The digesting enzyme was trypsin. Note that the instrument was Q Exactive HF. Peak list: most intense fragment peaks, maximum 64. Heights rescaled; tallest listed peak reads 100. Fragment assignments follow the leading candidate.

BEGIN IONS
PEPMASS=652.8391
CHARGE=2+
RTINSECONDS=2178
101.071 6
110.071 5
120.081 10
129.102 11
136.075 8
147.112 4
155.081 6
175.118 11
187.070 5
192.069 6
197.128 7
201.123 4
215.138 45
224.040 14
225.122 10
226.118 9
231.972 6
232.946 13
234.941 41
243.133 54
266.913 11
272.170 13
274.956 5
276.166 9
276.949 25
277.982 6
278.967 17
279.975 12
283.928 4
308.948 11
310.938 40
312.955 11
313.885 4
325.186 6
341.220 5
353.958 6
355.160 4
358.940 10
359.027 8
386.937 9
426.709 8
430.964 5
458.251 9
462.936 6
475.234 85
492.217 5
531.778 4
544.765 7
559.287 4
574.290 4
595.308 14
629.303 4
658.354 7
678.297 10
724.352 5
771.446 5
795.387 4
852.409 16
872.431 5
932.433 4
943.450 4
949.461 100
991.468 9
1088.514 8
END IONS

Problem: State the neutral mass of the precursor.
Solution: Result 1303.664 Da; calc: (m/z − 1.00728) × 2.

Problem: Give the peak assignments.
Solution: 110.07: imm H, 155.08: PG internal, 175.12: y1, 215.14: a2, 225.12: b2-H2O, 226.12: PGA internal, 243.13: b2, 272.17: y2, 355.16: PGAE internal, 426.71: y7^2+, 458.25: y3, 475.23: y8^2+, 492.22: PGAEH internal, 531.78: y9^2+, 595.31: y4, 678.30: PGAEHW internal, 724.35: y5, 795.39: y6, 852.41: y7, 932.43: y8-NH3, 949.46: y8

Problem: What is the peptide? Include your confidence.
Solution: ELIPGAEHWPR (99%)